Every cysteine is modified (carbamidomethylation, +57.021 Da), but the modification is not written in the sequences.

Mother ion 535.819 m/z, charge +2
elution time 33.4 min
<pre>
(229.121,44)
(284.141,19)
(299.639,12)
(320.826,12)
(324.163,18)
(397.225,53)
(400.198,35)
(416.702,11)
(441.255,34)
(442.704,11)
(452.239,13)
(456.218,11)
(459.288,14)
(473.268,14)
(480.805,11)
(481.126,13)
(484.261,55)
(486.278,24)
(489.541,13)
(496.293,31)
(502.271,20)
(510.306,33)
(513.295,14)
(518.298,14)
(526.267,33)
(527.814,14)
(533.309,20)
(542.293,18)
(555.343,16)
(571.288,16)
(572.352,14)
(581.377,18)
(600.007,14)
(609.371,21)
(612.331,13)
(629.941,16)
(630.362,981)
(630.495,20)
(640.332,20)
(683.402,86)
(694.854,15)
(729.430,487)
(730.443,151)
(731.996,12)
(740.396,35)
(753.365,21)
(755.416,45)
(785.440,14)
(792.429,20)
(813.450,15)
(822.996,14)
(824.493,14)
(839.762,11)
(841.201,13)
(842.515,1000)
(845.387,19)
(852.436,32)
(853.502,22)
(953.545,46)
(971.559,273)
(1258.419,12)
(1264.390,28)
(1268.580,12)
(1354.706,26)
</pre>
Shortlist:
#1 VEIVPWLSK: firm
Modified residues: none
Elemental formula: C52H83N11O13
Bonds covered: 5 of 8
Stretches of unproven order: W6-K9
Matched peaks: 533.31 -> y4+, 630.36 -> y5+, 729.43 -> y6+, 842.52 -> y7+, 971.56 -> y8+, 486.28 -> y8++, 229.12 -> b2+, 953.55 -> y8-H2O+, 284.14 -> internal-PW, 397.23 -> internal-PWL, 496.29 -> internal-IVPW

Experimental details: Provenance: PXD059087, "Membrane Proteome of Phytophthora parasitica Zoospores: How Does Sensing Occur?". Biological source: Phytophthora nicotianae. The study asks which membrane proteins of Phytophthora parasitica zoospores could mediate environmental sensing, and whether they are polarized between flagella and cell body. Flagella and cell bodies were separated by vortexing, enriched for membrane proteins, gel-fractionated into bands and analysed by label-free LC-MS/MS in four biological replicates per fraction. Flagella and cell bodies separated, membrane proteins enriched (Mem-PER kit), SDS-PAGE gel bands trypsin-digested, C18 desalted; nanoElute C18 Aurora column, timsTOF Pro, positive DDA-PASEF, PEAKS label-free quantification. Digestion: trypsin. Measurements were performed with timsTOF Pro as the instrument.